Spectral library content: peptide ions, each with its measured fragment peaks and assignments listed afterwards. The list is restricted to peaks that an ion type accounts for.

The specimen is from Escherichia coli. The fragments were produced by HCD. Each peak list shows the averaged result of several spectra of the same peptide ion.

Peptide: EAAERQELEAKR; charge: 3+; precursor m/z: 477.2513
101.072 235 Imm-Q
102.056 444 a1
112.087 144 Imm-R-NH3
173.093 312 a2
175.120 999 y1
183.077 199 b2-H2O
201.087 167 b2
308.693 135 y5++
374.252 457 y3
471.249 349 prec-H2O+++
503.295 695 y4
515.295 189 y8++
539.259 122 b5-H2O
543.253 120 ERQE internal
571.308 117 y9-NH3++
579.818 281 y9++
615.335 850 y10++
616.385 256 y5
650.854 392 y11++
667.318 204 b6-H2O
796.361 479 b7-H2O
Match probability: 99%

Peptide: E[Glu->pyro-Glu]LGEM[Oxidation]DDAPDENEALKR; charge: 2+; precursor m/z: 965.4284
303.214 76 y2
411.188 204 b4
571.793 95 y10++
730.422 81 y6
859.463 162 y7
901.403 192 y16-NH3++
956.922 111 prec-NH3++
1071.543 999 y9
1142.579 398 y10
1257.609 210 y11
1372.636 288 y12
Match probability: 99%

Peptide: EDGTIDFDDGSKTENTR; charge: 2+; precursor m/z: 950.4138
131.081 94 GT-CO internal
141.065 51 GT-H2O internal
159.076 69 GT internal
175.119 190 y1
227.066 123 b2-H2O
229.118 53 ID internal
245.076 84 b2
274.103 85 a3
276.166 87 y2
284.087 74 b3-H2O
302.098 86 b3
330.165 47 TID internal
385.135 763 b4-H2O
390.209 225 y3
403.146 328 b4
446.727 55 y8++
488.235 75 a5
498.219 231 b5-H2O
504.240 96 y9++
516.231 54 b5
519.252 179 y4
561.753 55 y10++
613.245 124 b6-H2O
620.300 418 y5
631.258 120 b6
635.289 352 y11++
692.802 320 y12++
748.395 198 y6
749.341 253 y13++
799.867 98 y14++
819.372 82 y15-H2O++
828.378 525 y15++
835.426 130 y7
885.890 98 y16++
892.448 881 y8
941.408 697 prec-H2O++
990.444 45 y9-NH3
1007.475 568 y9
1104.486 72 y10-H2O
1122.502 657 y10
1251.555 54 y11-H2O
1269.570 628 y11
1366.586 126 y12-H2O
1367.578 131 y12-NH3
1384.598 999 y12
1497.681 216 y13
Match probability: 99%

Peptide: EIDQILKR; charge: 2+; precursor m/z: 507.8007
84.045 198 Imm-E-H2O
84.081 262 Imm-K-NH3
86.097 999 Imm-L/I
88.040 70 Imm-D
101.071 172 Imm-Q
102.055 178 a1
175.119 523 y1
201.123 109 ID-CO internal
215.139 949 a2
225.123 190 b2-H2O
229.118 76 ID internal
243.134 124 b2
244.093 188 DQ internal
303.214 196 y2
320.711 208 y5-NH3++
329.223 97 y5++
340.150 145 b3-H2O
386.737 243 y6++
416.298 391 y3
443.282 117 y7++
468.208 104 b4-H2O
498.796 647 prec-H2O++
529.382 283 y4
640.417 84 y5-NH3
657.441 222 y5
755.442 74 y6-NH3
772.468 702 y6
Match probability: 99%